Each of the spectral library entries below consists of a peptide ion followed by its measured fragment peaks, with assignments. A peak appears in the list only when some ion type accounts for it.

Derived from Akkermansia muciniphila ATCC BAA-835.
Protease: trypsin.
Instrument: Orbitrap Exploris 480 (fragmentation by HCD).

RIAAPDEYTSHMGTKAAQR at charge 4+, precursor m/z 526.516
* 412.27[100] (b4)
* 594.30[69] (y11++)
* 624.35[62] (b6)
* 136.08[55] (immonium Y)
* 753.39[53] (b7)
* 675.83[46] (y12++)
* 110.07[43] (immonium H)
* 543.78[42] (y10++)
* 500.26[36] (y9++)
* 731.42[35] (y7)
* 862.46[27] (y8)
* 102.05[25] (immonium E)
* 445.25[21] (y4)
* 797.87[19] (y14++)
* 740.35[17] (y13++)
* 384.27[16] (a4)
* 175.12[15] (y1)
* 341.23[14] (b3)
* 213.09[13] (int. PD)
* 564.60[12] (y15+++)
* 374.21[12] (y3)
* 301.19[11] (int. TKA)
* 585.30[9] (y11-H2O++)
* 185.13[8] (int. IA)
* 225.10[7] (int. SH)
* 326.14[7] (int. TSH)
* 431.73[7] (y8++)
* 788.86[7] (y14-H2O++)
* 342.13[7] (int. PDE)
* 725.40[6] (a7)
* 666.83[6] (y12-H2O++)
* 667.33[6] (y12-H2O++ isotope)
* 573.35[6] (y5)
How sure: 99%